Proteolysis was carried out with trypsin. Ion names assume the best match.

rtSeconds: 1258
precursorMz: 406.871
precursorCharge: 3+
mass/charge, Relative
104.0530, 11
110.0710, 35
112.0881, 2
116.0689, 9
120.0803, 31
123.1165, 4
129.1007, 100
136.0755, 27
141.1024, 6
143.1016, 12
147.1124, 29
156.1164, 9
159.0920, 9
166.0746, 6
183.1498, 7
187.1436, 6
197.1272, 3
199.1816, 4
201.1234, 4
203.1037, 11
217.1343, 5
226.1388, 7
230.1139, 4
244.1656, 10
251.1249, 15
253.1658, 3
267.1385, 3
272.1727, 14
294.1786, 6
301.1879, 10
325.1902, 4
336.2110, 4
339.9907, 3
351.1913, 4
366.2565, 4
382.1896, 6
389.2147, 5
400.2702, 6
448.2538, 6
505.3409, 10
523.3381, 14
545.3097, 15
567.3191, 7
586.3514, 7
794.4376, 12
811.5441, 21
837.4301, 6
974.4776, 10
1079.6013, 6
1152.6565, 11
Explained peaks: 129.1007 -> y1-H2O, 110.0710 -> imm(H), 120.0803 -> imm(F), 147.1124 -> y1, 136.0755 -> imm(Y), 545.3097 -> y5, 104.0530 -> imm(M), 301.1879 -> y3, 244.1656 -> y2, 974.4776 -> y8, 382.1896 -> b3, 837.4301 -> y7, 448.2538 -> y4, 217.1343 -> a2
Leading candidate: MIHYEPFGPK, probability 99%
Theoretical neutral mass: 1217.5903 Da; Bonds covered: 7 of 9; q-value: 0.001; Order taken from the database: M1-I2, Y4-E5